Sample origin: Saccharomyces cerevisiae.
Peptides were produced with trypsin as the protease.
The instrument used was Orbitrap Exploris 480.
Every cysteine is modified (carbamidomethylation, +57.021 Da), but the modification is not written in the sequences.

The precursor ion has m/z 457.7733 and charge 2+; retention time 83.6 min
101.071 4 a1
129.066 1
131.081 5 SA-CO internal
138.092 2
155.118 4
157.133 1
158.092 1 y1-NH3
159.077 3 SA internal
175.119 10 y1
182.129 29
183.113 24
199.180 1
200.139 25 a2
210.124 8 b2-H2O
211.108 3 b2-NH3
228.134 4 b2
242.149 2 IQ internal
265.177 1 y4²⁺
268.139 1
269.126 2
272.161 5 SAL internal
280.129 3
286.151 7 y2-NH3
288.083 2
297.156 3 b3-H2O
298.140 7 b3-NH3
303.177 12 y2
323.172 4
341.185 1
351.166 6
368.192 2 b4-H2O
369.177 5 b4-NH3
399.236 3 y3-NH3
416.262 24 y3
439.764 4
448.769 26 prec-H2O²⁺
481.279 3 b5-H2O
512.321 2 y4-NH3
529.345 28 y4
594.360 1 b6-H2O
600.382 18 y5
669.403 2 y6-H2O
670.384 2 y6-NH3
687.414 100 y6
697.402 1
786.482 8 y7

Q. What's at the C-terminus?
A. R = arginine.

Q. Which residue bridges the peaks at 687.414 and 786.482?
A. Gap 99.068: valine (V), residue mass 99.068.

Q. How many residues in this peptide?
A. It contains 8 residues.

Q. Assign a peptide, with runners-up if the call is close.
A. QVSALIQR
Match probability: 0.99

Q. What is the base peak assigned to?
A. The identity of the m/z 687.414 peak is y6: the last 6 residues (SALIQR), charge 1+.

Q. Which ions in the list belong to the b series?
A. b2.

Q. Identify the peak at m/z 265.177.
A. m/z 265.177 is labelled y4²⁺, which refers to the last 4 residues (LIQR), charge 2+.